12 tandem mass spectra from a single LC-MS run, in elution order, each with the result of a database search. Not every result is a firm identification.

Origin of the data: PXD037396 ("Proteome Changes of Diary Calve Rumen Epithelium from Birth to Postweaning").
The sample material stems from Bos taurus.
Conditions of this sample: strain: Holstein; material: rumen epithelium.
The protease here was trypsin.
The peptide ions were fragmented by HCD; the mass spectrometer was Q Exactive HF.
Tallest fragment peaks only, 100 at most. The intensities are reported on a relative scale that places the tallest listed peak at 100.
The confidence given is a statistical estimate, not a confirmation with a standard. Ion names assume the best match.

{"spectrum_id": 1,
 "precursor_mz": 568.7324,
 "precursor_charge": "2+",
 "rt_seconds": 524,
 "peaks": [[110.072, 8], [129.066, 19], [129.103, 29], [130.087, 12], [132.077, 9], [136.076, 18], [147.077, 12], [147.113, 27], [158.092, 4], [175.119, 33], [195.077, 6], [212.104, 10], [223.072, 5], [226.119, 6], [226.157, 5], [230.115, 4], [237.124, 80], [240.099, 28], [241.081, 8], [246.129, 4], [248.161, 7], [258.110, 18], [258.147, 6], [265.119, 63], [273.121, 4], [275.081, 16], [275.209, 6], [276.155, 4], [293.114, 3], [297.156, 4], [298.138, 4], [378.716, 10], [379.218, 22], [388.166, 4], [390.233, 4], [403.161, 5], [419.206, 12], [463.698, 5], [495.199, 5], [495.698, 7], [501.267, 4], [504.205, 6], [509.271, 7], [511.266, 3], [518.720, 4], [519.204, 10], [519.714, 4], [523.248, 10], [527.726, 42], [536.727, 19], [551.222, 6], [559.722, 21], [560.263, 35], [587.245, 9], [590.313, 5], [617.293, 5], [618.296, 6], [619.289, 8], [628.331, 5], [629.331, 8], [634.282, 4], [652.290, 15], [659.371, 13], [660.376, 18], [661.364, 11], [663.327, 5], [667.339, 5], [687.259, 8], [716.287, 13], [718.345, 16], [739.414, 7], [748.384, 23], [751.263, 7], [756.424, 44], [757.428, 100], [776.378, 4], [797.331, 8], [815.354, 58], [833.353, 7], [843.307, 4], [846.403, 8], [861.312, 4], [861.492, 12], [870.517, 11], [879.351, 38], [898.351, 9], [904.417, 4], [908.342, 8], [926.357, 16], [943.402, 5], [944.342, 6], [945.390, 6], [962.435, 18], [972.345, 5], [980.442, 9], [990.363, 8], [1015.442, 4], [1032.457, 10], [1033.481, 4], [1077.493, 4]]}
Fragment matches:
y1: 147.113
y2: 298.138
y5: 587.245
y6: 716.287
y7: 879.351
y8^2+: 504.205
b2: 258.110
b8: 990.363
y1-18: 129.103
y1-17: 130.087
y5-64: 523.248
y6-64: 652.290
y7-64: 815.354
y8-18^2+: 495.199
y8-17^2+: 495.698
b2-18: 240.099
b2-17: 241.081
b3-18: 403.161
b6-17: 751.263
b8-64: 926.357
b8-18: 972.345
a2: 230.115
prec-18^2+: 559.722
Y immonium: 136.076
Assignment: EQYEAM[Oxidation]AEK + a sodium ion in place of a proton (+21.982 Da) (site open) [very likely, 90%]

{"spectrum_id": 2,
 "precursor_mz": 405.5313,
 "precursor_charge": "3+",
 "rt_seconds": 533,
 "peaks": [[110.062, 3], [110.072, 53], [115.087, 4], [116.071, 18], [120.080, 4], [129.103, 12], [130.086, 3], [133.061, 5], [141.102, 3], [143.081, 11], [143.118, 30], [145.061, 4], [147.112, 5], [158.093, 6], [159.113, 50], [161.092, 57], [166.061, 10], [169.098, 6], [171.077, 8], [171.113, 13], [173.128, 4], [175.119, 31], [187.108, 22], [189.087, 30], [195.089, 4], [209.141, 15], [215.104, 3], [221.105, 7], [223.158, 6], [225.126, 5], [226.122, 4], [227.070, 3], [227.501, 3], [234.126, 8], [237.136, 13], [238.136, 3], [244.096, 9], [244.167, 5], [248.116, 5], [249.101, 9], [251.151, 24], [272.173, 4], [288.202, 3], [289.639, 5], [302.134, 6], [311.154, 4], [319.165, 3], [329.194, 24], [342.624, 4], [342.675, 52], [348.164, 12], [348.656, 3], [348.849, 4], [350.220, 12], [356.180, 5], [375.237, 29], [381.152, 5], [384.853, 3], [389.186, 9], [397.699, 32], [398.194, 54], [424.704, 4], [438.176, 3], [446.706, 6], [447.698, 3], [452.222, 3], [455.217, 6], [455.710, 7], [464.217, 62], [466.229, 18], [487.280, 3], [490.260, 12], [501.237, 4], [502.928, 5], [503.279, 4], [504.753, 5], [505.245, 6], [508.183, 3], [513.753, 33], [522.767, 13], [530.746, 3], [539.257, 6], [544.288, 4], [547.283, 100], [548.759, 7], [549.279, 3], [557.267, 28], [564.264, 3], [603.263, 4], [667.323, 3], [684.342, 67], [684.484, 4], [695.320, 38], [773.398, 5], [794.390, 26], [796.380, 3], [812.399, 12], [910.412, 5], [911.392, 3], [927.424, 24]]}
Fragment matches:
y1: 175.119
y2: 288.202
y3: 375.237
y4: 490.260
y5: 547.283
y6: 684.342
y6^2+: 342.675
y7: 812.399
y8: 927.424
y8^2+: 464.217
y9^2+: 513.753
y10^2+: 557.267
b2: 189.087
y1-17: 158.093
y6-17: 667.323
y7-18: 794.390
y7-18^2+: 397.699
y7-17^2+: 398.194
y8-18^2+: 455.217
y10-17^2+: 548.759
b2-18: 171.077
a2: 161.092
internal SV-28: 159.113
internal SV-18: 169.098
internal SV: 187.108
internal HG: 195.089
internal VD: 215.104
internal SVD: 302.134
internal DQH: 381.152
internal DQHG: 438.176
H immonium: 110.072
Assignment: TSVDQHGDSLR [near certain, 99%]
Error: +2.7 ppm; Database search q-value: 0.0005

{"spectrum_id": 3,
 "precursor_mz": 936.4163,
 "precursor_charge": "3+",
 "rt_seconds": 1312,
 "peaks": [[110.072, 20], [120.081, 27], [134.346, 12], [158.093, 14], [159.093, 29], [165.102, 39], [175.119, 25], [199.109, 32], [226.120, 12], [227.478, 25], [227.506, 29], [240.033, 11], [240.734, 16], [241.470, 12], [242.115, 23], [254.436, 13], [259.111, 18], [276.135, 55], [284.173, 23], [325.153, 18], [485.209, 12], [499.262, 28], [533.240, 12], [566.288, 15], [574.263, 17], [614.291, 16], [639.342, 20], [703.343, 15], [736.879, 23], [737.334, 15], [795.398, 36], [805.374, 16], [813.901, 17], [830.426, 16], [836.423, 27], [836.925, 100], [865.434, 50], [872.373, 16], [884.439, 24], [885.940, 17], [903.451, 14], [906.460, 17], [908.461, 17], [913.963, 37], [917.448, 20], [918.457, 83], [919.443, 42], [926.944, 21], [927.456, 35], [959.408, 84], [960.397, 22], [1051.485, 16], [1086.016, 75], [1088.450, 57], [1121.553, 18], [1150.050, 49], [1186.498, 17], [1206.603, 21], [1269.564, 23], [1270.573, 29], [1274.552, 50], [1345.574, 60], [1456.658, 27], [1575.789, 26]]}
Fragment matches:
y2: 284.173
y4: 499.262
y5: 614.291
y7: 872.373
y8: 959.408
y9: 1088.450
y11: 1345.574
b2: 276.135
b2-17: 259.111
H immonium: 110.072
F immonium: 120.081
W immonium: 159.093
Assignment: FQTREGQQN[Deamidated]SRQAWESEEDSQHK with an M+1 precursor [long shot, 20%]; alternatively FQTREGQQNSRQ[Deamidated]AWESEEDSQHK with an M+1 precursor [long shot, 20%]; alternatively FQTREGQQNSRQAWESEEDSQHK with an M+2 precursor [long shot, 15%]; alternatively FQTREGQQ[Deamidated]NSRQAWESEEDSQHK with an M+1 precursor [long shot, 15%]; alternatively something unlisted [long shot, 30%]

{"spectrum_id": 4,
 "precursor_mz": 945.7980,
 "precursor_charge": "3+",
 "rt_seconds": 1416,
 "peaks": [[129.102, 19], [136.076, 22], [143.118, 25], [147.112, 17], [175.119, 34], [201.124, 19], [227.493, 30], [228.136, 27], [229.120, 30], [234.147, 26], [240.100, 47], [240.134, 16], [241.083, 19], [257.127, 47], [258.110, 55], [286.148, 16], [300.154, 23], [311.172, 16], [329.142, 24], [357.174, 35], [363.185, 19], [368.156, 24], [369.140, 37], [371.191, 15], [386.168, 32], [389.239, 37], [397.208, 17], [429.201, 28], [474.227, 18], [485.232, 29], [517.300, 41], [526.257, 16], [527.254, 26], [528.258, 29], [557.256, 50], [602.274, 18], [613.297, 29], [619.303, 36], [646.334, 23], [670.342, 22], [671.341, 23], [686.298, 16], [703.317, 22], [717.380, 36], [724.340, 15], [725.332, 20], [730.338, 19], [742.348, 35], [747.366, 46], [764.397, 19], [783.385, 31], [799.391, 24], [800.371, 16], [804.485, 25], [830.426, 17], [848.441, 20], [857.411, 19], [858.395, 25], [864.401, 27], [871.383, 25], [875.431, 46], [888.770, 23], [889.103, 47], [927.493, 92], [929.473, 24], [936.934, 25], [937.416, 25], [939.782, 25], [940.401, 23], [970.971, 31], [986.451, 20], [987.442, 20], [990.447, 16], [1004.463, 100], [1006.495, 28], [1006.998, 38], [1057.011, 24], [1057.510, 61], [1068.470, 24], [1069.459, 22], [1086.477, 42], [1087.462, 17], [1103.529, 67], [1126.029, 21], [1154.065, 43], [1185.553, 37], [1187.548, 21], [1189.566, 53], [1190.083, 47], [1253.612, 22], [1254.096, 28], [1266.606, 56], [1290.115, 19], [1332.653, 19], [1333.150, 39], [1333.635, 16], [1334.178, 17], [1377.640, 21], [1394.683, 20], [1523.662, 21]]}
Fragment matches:
y1: 175.119
y7: 764.397
y13^2+: 730.338
y17^2+: 970.971
y18^2+: 1006.495
y19^2+: 1057.011
y21^2+: 1154.065
y22^2+: 1189.566
y23^2+: 1253.612
y25^2+: 1332.653
b25^2+: 1266.606
y2-17: 286.148
y7-17: 747.366
y8-18: 875.431
y9-17: 1004.463
b3-18: 240.134
b4-18: 311.172
a2: 143.118
prec-17^3+: 939.782
internal QAG: 257.127
internal EGL: 300.154
internal EGLA: 371.191
Y immonium: 136.076
y18^2+ iso1: 1006.998
y19^2+ iso1: 1057.510
y25^2+ iso1: 1333.150
Assignment: AVSAQAGHTAPMRPSYSTQEGLAGYQR with an M+1 precursor [likely, 75%]; alternatively AVSAQ[Deamidated]AGHTAPMRPSYSTQEGLAGYQR [long shot, 15%]

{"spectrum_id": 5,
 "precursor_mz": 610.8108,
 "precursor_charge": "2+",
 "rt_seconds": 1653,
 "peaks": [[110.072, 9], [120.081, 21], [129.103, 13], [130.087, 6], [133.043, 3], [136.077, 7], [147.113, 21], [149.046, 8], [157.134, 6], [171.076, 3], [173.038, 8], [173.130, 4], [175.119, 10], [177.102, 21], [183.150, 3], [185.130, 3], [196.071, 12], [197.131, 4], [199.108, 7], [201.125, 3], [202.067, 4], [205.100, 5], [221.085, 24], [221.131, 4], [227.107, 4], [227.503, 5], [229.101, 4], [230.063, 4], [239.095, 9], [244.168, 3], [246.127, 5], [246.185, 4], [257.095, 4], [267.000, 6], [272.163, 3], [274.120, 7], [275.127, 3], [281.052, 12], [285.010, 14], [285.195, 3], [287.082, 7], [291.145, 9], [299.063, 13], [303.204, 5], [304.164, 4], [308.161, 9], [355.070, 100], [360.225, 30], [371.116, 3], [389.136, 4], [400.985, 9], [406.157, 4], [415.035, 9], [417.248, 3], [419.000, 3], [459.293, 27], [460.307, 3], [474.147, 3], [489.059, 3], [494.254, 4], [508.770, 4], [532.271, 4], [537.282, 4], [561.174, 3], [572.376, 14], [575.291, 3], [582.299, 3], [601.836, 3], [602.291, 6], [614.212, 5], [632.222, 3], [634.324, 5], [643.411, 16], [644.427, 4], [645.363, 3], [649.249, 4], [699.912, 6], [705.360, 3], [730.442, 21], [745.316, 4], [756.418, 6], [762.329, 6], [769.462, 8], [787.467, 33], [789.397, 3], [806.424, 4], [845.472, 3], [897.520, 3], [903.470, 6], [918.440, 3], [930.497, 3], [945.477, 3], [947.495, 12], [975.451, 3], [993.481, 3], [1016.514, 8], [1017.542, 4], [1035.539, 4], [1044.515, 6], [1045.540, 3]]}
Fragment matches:
y1: 147.113
y2: 246.185
y3: 303.204
y4: 360.225
y5: 459.293
y6: 572.376
y7: 643.411
y8: 730.442
y9: 787.467
y10: 947.495
y11: 1016.514
y11^2+: 508.770
y12^2+: 582.299
b2: 205.100
b3: 274.120
b7: 649.249
b8: 762.329
b11: 975.451
y1-18: 129.103
y1-17: 130.087
y3-18: 285.195
y9-18: 769.462
a2: 177.102
a3: 246.127
prec-17^2+: 602.291
internal SAI: 272.163
internal S[Dehydrated]C[Carbamidomethyl]G: 287.082
F immonium: 120.081
C(cam) immonium: 133.043
Assignment: GFS[Dehydrated]C[Carbamidomethyl]GSAIVGGVK [very likely, 90%]
Error: +4.2 ppm; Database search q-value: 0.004

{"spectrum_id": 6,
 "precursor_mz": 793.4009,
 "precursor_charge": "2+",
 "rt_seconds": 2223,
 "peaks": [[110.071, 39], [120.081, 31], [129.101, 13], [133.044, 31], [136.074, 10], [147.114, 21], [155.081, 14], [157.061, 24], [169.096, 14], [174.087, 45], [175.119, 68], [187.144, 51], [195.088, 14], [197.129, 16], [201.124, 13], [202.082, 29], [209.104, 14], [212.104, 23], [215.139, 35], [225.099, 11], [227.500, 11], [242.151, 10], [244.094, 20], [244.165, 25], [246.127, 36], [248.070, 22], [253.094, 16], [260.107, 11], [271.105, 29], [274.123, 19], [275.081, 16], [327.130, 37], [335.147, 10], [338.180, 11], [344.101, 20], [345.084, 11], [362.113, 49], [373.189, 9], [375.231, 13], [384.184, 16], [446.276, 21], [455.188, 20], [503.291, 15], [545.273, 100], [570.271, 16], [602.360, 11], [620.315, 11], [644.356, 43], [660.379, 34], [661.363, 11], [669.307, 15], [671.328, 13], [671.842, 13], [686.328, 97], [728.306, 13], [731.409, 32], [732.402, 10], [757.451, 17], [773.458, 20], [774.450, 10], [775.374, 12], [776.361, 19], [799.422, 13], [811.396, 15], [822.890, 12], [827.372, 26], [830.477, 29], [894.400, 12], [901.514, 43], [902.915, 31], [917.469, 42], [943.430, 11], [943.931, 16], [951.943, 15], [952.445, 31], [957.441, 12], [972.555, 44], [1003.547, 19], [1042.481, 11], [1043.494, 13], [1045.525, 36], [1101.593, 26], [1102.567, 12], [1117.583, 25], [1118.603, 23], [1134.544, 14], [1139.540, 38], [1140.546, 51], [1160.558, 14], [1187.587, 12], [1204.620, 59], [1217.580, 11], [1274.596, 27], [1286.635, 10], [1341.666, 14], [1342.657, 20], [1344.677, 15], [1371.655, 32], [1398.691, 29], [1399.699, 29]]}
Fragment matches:
y1: 175.119
y2: 335.147
y5: 644.356
y7: 917.469
y8: 1045.525
y9: 1160.558
y10: 1217.580
y11: 1274.596
y12: 1371.655
y12^2+: 686.328
b2: 215.139
b2-18: 197.129
a2: 187.144
internal PGG: 212.104
internal PGGN[Deamidated]: 327.130
internal C[Carbamidomethyl]IV: 373.189
internal PGGN[Deamidated]Q: 455.188
C(cam) immonium: 133.044
Assignment: TLPGGN[Deamidated]QC[Carbamidomethyl]IVPIC[Carbamidomethyl]R [near certain, 98%]
Error: +7.6 ppm; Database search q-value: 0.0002

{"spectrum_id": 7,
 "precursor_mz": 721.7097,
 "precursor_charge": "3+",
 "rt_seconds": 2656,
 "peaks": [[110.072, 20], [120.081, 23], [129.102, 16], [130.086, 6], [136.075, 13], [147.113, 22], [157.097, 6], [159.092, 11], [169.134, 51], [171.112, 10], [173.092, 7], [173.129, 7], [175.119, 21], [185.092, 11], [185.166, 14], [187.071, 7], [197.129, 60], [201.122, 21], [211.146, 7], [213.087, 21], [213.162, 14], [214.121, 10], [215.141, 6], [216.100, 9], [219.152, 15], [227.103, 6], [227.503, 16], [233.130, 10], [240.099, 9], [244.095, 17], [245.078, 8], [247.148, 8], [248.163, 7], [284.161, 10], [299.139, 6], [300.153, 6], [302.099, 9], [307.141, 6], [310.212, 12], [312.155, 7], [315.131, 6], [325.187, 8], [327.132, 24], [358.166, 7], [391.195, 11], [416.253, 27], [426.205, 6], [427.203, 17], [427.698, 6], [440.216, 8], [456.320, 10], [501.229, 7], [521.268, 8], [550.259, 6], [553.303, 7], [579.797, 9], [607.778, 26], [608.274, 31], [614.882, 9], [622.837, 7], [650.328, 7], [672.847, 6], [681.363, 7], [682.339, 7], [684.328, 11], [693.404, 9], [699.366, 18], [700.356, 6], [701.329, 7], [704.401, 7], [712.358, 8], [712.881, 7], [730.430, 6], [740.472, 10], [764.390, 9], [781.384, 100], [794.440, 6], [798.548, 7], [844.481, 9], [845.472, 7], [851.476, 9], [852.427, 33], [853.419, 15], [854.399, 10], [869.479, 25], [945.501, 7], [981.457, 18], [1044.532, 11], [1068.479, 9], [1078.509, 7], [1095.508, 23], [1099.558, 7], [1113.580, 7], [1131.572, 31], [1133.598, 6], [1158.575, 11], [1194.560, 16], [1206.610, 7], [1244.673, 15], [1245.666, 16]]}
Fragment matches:
y1: 175.119
y5: 521.268
y6: 684.328
y7: 781.384
y7^2+: 391.195
y8: 852.427
y9: 981.457
y10: 1095.508
y11: 1194.560
b6: 699.366
b8: 869.479
b2-17: 240.099
b4-17: 440.216
b5-17: 553.303
b6-18: 681.363
b6-17: 682.339
b7-18: 794.440
internal EIG: 300.153
internal NEA: 315.131
Y immonium: 136.075
Assignment: QQVTLEIGVVNEAPYTGTSR with an M+1 precursor [near certain, 99%]
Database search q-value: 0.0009

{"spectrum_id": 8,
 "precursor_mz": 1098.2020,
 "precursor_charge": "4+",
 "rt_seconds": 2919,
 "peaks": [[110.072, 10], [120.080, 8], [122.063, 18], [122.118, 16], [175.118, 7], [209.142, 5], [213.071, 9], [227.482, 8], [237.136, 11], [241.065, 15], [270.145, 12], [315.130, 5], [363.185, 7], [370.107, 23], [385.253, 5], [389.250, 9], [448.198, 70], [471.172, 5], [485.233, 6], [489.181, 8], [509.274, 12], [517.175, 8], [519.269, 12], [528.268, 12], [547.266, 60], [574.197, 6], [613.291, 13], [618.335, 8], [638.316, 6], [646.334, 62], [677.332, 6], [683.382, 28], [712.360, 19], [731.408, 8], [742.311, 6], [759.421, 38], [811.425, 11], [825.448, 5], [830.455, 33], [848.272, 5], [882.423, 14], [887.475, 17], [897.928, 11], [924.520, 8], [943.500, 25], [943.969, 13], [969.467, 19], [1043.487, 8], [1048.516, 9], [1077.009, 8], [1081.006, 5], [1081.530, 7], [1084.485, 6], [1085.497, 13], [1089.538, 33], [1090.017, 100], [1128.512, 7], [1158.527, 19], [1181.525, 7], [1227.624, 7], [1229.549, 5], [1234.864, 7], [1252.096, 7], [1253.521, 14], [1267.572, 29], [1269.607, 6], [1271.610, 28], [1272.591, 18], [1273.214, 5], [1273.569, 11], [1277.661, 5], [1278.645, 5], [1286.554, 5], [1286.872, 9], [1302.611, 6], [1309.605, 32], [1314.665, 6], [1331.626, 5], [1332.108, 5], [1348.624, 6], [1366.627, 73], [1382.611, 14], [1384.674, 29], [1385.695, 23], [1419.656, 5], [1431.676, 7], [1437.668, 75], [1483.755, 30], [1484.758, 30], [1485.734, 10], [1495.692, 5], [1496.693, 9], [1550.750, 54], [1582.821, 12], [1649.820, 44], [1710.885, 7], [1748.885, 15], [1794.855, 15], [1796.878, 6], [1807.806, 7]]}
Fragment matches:
y3: 363.185
y9: 1048.516
y11: 1277.661
y26^2+: 1431.676
y31^3+: 1181.525
y32^3+: 1234.864
b2: 241.065
b3: 370.107
b4: 517.175
b5: 574.197
b7: 848.272
a2: 213.071
a4: 489.181
H immonium: 110.072
F immonium: 120.080
Assignment: C[Pyro-carbamidomethyl]PEFGNC[Carbamidomethyl]C[Carbamidomethyl]EDFESLC[Carbamidomethyl]GHEGFSHSSDAITKEELQSVSEK [toss-up, 40%]; alternatively something unlisted [toss-up, 60%]

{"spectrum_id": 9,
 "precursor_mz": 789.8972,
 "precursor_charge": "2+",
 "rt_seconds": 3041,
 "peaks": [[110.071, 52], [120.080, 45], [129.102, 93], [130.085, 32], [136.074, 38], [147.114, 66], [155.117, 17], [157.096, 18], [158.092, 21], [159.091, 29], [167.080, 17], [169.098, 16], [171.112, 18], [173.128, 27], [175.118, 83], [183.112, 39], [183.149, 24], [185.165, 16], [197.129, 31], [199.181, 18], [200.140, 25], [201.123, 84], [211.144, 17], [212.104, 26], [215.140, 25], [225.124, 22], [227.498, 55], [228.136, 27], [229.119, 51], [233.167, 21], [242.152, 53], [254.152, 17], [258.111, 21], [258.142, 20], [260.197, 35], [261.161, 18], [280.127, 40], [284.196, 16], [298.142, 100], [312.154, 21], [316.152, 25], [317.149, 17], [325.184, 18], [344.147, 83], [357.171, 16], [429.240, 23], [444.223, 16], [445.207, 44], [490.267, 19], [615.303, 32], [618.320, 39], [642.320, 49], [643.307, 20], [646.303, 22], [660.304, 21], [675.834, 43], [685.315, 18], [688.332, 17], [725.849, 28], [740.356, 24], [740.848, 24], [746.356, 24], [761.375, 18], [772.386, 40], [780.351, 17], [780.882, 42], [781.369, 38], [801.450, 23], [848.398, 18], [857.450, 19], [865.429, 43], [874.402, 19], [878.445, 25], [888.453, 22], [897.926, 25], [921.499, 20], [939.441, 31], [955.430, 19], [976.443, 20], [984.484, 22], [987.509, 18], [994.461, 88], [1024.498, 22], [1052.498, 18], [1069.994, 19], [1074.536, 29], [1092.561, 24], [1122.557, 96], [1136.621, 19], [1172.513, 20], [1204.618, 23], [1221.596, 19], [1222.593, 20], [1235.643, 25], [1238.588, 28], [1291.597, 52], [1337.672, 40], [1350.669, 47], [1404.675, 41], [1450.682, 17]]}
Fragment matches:
y1: 147.114
y2: 260.197
y7: 994.461
y8: 1122.557
y9: 1235.643
y9^2+: 618.320
y10: 1350.669
y10^2+: 675.834
y11^2+: 740.356
b2: 229.119
b3: 344.147
b9: 1172.513
b10^2+: 660.304
y1-18: 129.102
y1-17: 130.085
y7-18: 976.443
a2: 201.123
a3: 316.152
prec-18^2+: 780.882
prec-17^2+: 781.369
F immonium: 120.080
Y immonium: 136.074
Assignment: VEDLKEYIC[Carbamidomethyl]FLK and a sodium ion in place of a proton (+21.982 Da), position not fixed by the fragments [very likely, 90%]

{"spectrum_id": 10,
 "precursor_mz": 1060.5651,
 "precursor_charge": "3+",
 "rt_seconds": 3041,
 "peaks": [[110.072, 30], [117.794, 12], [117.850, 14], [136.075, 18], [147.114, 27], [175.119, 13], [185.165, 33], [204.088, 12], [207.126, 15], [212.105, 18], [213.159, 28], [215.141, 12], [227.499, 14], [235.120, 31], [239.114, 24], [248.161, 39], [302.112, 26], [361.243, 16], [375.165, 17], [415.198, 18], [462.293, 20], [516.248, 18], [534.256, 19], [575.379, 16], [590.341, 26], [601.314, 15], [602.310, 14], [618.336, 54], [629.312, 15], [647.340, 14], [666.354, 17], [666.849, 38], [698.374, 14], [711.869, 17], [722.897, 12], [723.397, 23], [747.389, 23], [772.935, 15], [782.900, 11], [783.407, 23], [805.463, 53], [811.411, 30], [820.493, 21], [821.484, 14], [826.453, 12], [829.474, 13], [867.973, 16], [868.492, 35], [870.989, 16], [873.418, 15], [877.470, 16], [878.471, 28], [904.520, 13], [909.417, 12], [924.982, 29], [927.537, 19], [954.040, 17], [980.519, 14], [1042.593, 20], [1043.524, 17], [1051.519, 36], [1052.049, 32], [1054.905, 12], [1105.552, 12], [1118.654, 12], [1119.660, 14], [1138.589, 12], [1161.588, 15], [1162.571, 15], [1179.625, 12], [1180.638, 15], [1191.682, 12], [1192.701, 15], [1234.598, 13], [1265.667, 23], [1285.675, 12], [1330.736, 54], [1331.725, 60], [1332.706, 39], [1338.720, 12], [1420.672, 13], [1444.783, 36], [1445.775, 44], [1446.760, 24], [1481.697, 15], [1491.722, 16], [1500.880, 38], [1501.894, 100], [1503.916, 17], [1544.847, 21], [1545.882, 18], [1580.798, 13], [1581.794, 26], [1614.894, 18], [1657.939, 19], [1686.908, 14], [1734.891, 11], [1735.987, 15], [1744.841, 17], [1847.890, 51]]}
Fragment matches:
y1: 175.119
y7: 805.463
y8: 904.520
y12: 1330.736
y13: 1444.783
y13^2+: 722.897
y15: 1614.894
b2: 215.141
b7: 826.453
b9: 980.519
b12: 1285.675
b13^2+: 711.869
b14^2+: 747.389
b15^2+: 782.900
b16^2+: 811.411
b17: 1734.891
b17^2+: 867.973
b18^2+: 924.982
b11-18: 1180.638
H immonium: 110.072
Y immonium: 136.075
y13^2+ iso1: 723.397
b15^2+ iso1: 783.407
y13 iso1: 1445.775
Assignment: ITNNVQRPGFASHAAGINPSELVPYGLSLR with an M+1 precursor [very likely, 90%]
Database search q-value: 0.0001

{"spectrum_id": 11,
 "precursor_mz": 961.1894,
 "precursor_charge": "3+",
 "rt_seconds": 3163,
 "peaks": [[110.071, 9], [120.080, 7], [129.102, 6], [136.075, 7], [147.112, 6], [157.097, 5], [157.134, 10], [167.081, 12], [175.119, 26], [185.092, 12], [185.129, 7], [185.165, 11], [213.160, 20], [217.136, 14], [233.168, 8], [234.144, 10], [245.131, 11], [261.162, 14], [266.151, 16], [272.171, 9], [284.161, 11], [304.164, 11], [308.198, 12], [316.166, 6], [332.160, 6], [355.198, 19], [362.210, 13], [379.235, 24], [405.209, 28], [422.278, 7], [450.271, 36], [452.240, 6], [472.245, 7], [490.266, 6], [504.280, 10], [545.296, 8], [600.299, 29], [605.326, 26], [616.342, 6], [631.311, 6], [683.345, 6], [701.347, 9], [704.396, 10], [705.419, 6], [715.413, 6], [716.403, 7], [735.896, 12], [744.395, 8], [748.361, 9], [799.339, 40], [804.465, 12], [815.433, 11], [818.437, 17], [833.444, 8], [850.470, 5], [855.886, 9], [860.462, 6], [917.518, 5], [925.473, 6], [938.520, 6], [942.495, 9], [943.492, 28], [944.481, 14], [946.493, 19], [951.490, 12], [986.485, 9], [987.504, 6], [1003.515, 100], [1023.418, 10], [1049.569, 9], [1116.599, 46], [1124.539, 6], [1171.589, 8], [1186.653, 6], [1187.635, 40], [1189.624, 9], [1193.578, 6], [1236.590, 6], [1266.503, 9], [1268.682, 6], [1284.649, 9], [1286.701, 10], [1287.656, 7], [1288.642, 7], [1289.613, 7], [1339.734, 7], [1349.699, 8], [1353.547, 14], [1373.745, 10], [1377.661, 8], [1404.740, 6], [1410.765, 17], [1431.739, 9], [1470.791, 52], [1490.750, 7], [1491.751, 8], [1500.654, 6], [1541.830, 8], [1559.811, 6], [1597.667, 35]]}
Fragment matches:
y1: 175.119
y2: 304.164
y3: 405.209
y4: 504.280
y5: 605.326
y6: 704.396
y7: 818.437
y8: 946.493
y9: 1003.515
y10: 1116.599
y11: 1187.635
y12: 1286.701
y13: 1373.745
y14: 1470.791
y14^2+: 735.896
y15: 1541.830
b2: 261.162
b3: 362.210
b8: 833.444
b12: 1268.682
b13: 1339.734
b14: 1410.765
y9-17: 986.485
b8-18: 815.433
b9-18: 943.492
b9-17: 944.481
a2: 233.168
internal PS-28: 157.097
internal LA-28: 157.134
internal PS-18: 167.081
internal PS: 185.092
internal LA: 185.129
internal PSV-18: 266.151
internal PSV: 284.161
internal PPL: 308.198
internal APSV: 355.198
internal PPLA: 379.235
internal PPLAA: 450.271
internal PSSSLQ: 600.299
F immonium: 120.080
Assignment: FLTPSSSLQPPLAAPSVALGQNVTVTER with an M+1 precursor [near certain, 99%]
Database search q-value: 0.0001

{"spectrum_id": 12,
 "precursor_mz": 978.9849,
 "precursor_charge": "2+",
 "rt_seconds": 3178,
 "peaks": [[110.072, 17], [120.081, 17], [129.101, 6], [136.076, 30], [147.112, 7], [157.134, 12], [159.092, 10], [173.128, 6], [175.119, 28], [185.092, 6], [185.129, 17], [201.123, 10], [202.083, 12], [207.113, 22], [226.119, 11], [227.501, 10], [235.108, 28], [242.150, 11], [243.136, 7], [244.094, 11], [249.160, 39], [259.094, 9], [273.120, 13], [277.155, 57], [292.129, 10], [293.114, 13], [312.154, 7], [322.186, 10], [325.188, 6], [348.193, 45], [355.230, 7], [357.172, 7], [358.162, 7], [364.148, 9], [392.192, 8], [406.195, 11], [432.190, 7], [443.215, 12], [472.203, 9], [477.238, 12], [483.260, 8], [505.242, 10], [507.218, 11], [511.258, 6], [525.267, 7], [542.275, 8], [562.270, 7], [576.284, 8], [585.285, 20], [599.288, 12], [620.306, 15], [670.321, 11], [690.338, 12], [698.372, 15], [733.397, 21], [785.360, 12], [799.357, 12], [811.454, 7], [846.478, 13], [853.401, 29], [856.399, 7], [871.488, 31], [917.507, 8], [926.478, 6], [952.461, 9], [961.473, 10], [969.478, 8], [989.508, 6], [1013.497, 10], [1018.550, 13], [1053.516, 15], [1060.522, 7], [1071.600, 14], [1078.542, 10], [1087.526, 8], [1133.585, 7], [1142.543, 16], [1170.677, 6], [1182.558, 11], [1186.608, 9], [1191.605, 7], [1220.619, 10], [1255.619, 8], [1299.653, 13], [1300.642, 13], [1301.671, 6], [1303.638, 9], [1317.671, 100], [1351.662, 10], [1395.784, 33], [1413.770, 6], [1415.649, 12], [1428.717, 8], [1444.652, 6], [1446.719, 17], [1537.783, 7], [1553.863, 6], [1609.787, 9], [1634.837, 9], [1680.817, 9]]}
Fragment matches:
y1: 147.112
y3: 392.192
y4: 507.218
y5: 620.306
y6: 733.397
y7: 846.478
y8: 917.507
y9: 1018.550
y10: 1133.585
y11: 1220.619
y12: 1317.671
y13: 1446.719
y14: 1609.787
y15: 1680.817
b2: 277.155
b3: 348.193
b4: 511.258
y1-18: 129.101
y12-18: 1299.653
y12-17: 1300.642
y13-18: 1428.717
a2: 249.160
a4: 483.260
internal AYE: 364.148
internal PSDTA: 472.203
internal PSDTAL: 585.285
Y immonium: 136.076
Assignment: LYAYEPSDTALLLDNMK [near certain, 99%]
Error: +0.1 ppm; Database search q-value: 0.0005